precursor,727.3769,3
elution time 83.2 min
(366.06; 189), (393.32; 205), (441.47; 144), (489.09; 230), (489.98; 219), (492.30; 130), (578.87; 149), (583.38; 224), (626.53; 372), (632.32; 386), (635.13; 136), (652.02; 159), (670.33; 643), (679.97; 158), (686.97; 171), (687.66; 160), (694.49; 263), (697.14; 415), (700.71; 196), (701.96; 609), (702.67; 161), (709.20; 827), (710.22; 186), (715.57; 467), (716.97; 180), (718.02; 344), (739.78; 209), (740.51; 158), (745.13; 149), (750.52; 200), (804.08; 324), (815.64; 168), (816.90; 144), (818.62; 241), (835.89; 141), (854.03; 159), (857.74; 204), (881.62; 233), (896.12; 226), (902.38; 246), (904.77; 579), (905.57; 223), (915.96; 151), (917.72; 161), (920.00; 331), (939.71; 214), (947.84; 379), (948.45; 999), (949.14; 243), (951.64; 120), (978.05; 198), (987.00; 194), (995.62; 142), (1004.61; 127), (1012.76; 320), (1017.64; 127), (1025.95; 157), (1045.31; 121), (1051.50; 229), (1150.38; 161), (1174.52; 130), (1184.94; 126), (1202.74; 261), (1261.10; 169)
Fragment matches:
m/z 670.33: y17 3+
m/z 702.67: y6
m/z 739.78: y12 2+
m/z 815.64: y7
m/z 818.62: b8
m/z 854.03: y14 2+
m/z 904.77: y15 2+
m/z 948.45: y16 2+
m/z 1004.61: y17 2+
m/z 1017.64: b18 2+
m/z 1202.74: b11
Proposed sequence: GDISTTQDRLDYIKENALK
Assignment confidence: very high, 99%
Modifications: none
Mass error: -1.5 ppm
Matched intensity: 23%
Backbone bonds with an ion: 10 of 18
Source protein: FAD/NAD(P)-binding oxidoreductase (CPZ25_007855, A0A4P9C7A4)
Location: 273-291
Species: Eubacterium maltosivorans
Order taken from the database: G1-D2, T6-Q7, R9-D11, K14-L18

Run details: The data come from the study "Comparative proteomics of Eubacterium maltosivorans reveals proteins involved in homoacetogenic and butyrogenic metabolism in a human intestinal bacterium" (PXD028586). The sample is from Eubacterium maltosivorans. Cells harvested at late exponential phase; in-stage-tip preparation with DTT reduction, acrylamide alkylation, on-tip trypsin digestion on C18 membranes; nanoLC-MS/MS on an LTQ-Orbitrap XL. Sample conditions: material: cells; time: late exponential phase. The protein sample was treated with trypsin for digestion. Fragmentation technique: CID. MS2 resolution: low (0.5 m/z tolerance).